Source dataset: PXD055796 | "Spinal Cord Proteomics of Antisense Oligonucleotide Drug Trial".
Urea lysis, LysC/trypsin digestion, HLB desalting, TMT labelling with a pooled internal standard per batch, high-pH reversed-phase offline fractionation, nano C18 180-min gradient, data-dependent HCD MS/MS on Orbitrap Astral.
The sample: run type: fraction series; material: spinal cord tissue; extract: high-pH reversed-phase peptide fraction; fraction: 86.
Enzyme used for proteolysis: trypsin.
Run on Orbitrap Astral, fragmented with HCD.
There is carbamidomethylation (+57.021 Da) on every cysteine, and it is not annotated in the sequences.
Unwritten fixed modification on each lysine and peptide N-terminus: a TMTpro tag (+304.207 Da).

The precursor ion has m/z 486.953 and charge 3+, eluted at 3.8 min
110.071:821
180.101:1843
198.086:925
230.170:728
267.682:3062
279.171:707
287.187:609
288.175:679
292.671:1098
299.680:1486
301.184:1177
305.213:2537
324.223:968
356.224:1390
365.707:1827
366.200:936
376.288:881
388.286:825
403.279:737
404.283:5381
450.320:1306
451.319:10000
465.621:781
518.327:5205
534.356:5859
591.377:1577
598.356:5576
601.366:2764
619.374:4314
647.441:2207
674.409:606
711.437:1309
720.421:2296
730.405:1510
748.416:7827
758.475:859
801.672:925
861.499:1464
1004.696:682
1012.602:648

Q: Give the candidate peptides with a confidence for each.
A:
* VNTELM[Oxidation]K | 0.99

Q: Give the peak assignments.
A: y1 (451.32) | b4 (748.42) | y2-CH4SO (534.36) | y2 (598.36) | b1 (404.28) | b2 (518.33) | b3 (619.37) | y2-CH4SO^2 (267.68) | b3-H2O (601.37) | cleaved tag (305.21) | a4 (720.42) | y3-CH4SO (647.44) | a3 (591.38) | b4-H2O (730.41) | y2^2 (299.68) | b5 (861.50) | y3^2 (356.22) | y3 (711.44) | y3-CH4SO^2 (324.22) | a1 (376.29) | p-CH4SO^3 (465.62)

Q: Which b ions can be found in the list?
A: b1, b2, b3, b4 and b5.

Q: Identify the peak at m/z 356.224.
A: Peak m/z 356.224 -> y3^2: the last 3 residues (LMK), charge 2+.